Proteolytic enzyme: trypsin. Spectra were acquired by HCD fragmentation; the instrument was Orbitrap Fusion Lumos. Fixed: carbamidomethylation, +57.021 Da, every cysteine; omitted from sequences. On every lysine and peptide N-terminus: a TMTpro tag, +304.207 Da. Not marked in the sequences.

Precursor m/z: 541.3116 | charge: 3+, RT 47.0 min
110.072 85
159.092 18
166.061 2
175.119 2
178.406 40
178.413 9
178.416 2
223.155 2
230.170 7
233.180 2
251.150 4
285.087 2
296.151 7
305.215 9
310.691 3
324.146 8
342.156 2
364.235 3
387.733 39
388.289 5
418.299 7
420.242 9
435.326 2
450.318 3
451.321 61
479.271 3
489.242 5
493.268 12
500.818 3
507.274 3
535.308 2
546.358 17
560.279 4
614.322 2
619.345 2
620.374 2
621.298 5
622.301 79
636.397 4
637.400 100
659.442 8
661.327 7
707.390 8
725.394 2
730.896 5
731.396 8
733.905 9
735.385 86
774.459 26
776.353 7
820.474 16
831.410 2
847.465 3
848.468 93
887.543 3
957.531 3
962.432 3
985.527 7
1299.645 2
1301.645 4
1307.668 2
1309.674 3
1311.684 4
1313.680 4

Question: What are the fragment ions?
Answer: 451.321 (y1); 637.400 (y2); 774.459 (y3); 387.733 (y3^2); 887.543 (y4); 500.818 (y5^2); 420.242 (b1); 507.274 (b2); 622.301 (b3); 735.385 (b4); 848.468 (b5); 985.527 (b6); 493.268 (b6^2); 620.374 (y2-NH3); 310.691 (y2-NH3^2); 707.390 (a4); 820.474 (a5); 957.531 (a6); 535.308 (parent-H2O^3); 223.155 (internal LH-CO); 251.150 (internal LH); 296.151 (internal HW-CO); 324.146 (internal HW); 364.235 (internal LLH); 110.072 (imm H); 159.092 (imm W); 305.215 (tag ion)

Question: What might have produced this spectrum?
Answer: DSDLLHWK [99%]

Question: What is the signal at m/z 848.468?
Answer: The peak at m/z 848.468 is assigned to b5, which represents the first 5 residues (DSDLL), charge 1+.

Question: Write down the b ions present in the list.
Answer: b1, b2, b3, b4, b5 and b6.